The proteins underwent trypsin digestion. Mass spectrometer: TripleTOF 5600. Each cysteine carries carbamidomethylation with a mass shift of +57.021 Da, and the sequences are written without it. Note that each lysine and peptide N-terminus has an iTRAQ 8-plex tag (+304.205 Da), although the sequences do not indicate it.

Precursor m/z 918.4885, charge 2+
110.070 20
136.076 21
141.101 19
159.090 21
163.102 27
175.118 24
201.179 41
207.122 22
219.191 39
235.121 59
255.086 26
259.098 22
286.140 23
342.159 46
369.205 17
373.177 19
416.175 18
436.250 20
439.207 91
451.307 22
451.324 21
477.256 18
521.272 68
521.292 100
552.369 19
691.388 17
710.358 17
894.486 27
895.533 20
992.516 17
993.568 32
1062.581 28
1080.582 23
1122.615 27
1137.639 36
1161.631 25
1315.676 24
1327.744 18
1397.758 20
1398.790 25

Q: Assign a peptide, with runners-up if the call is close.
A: TDPYLVSVFAPHW
Posterior probability: 0.99
Alternative assignments: none found

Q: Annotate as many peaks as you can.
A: imm. H at 110.070 | imm. Y at 136.076 | imm. W at 159.090 | internal PH-CO at 207.122 | internal PH at 235.121 | y2 at 342.159 | y3 at 439.207 | b2 at 521.292 | b5 at 894.486 | b6 at 993.568 | b7-H2O at 1062.581 | b7 at 1080.582 | b8-H2O at 1161.631 | y11 at 1315.676 | b10 at 1397.758